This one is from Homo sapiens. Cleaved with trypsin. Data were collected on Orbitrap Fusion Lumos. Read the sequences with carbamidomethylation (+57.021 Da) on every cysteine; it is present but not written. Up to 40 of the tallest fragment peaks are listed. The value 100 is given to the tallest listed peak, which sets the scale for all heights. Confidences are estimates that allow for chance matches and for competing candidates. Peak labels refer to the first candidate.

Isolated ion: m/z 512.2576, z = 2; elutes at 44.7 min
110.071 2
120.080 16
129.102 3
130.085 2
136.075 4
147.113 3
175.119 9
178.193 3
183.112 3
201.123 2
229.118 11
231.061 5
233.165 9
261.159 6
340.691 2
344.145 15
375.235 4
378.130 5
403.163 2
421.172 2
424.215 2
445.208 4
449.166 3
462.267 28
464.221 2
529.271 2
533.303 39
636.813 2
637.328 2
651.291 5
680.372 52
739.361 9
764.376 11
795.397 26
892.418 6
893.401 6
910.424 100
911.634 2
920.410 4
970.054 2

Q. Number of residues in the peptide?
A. Peptide length = 9 residues.

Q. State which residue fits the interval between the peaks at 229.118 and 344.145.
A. The spacing of 115.027 matches aspartate (D), whose residue mass is 115.027.

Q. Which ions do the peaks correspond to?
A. 175.119: y1, 375.235: y3, 462.267: y4, 533.303: y5, 680.372: y6, 340.691: y6^2, 795.397: y7, 910.424: y8, 229.118: b2, 344.145: b3, 892.418: y8-18, 893.401: y8-17, 201.123: a2, 231.061: N[Deamidated]D internal, 378.130: N[Deamidated]DF internal, 421.172: DFAS internal, 449.166: N[Deamidated]DFA internal, 120.080: immonium F

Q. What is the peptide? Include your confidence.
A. LN[Deamidated]DFASTVR - confident

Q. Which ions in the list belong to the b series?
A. b2 and b3.

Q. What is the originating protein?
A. Cytochrome c oxidase subunit 5A, mitochondrial (COX5A, P20674), residues 99 to 107.

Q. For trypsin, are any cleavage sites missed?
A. It has none.

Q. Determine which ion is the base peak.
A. m/z 910.424: y8, the last 8 residues (NDFASTVR), charge 1+.